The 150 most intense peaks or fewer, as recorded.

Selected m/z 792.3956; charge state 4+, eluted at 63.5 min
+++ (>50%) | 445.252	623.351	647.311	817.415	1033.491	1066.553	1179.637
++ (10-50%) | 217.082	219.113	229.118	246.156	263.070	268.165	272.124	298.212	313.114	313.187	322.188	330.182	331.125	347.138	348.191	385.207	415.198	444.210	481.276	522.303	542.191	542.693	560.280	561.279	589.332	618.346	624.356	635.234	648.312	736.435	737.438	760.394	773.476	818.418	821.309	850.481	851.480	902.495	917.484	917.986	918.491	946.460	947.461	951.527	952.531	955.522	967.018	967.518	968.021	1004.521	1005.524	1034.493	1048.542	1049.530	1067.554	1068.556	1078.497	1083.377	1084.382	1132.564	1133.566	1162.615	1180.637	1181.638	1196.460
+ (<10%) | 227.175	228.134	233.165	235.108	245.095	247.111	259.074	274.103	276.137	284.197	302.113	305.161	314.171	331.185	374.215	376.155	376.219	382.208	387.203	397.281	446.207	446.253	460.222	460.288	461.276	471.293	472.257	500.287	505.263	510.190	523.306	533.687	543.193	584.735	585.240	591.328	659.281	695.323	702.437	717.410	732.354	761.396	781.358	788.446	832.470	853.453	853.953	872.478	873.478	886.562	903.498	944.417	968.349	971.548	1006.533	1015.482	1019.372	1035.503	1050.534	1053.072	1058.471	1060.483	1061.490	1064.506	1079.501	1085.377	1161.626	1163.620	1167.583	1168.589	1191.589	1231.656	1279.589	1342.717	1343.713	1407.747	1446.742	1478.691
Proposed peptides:
- VTFLGAGSAGC(+57.02)GIAEAIIAQM(+15.99)VSEGISDAQAR: 99%
Modifications: carbamidomethylation on C11 and oxidation on M21
Chemical formula: C133H220N38O47S2
Error: +3.1 ppm
Matched intensity: 35%
Bond coverage: 17 of 31
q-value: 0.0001
Source protein: NAD-dependent malic enzyme (maeA, B6EK11)
Position in protein: 295-326
Measured neutral mass: 3165.553 Da
Assignments:
- y2 +AR, 246.156
- y3 +Q, 374.215
- y4 +A, 445.252
- y5 +D, 560.280
- y6 +S, 647.311
- y7 +I, 760.394
- y8 +G, 817.415
- y9 +E, 946.460
- y10 +S, 1033.491
- y11 +V, 1132.564
- y12 +M(+15.99), 1279.589
- y14 +AQ, 1478.691
- b3 +VTF, 348.191
- b4 +L, 461.276
- b6 +GA, 589.332
- b12, 1078.497
- b13 +I, 1191.589
- y10-H2O, 1015.482
- y13-H2O^2, 695.323
- b3-H2O, 330.182
- b5-H2O, 500.287
- b12-H2O, 1060.483
- AEA internal, 272.124
- SEG internal, 274.103
- AII internal, 298.212
- IAQ internal, 313.187
- IAE internal, 314.171
- AQM(+15.99) internal, 347.138
- IAEA internal, 385.207
- AQM(+15.99)V internal, 446.207
- IAQM(+15.99) internal, 460.222
- b3-H2O 13C, 331.185
- y4 13C, 446.253
- y5 13C, 561.279
- y6 13C, 648.312
- y7 13C, 761.396
- y8 13C, 818.418
- y9 13C, 947.461
- y10 13C, 1034.493
- y10 13C2, 1035.503
- b12-H2O 13C, 1061.490
- b12 13C, 1079.501
- y11 13C, 1133.566
Probably co-isolated: M(+15.99)KDDEWM(+15.99)DILDTNLTSIFR, charge 3, m/z 792.37; its peaks: b2 276.137, y2 322.188, y4 522.303, y5 623.351, b5 635.234, y6 736.435, b6 821.309, y7 850.481, y8 951.527, b7 968.349, y9 1066.553, b8 1083.377, y10 1179.637, b9 1196.460, y12 1407.747

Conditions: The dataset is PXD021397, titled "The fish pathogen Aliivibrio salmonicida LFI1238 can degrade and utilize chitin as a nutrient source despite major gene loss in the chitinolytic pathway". In terms of species, the sample is from Aliivibrio salmonicida LFI1238. Recorded for this sample: strain: LFI1238; medium: minimal medium with 1% beta-chitin as sole carbon source; time: mid-exponential phase. Proteins were digested with trypsin. Spectra were acquired by HCD fragmentation; the instrument was Q Exactive.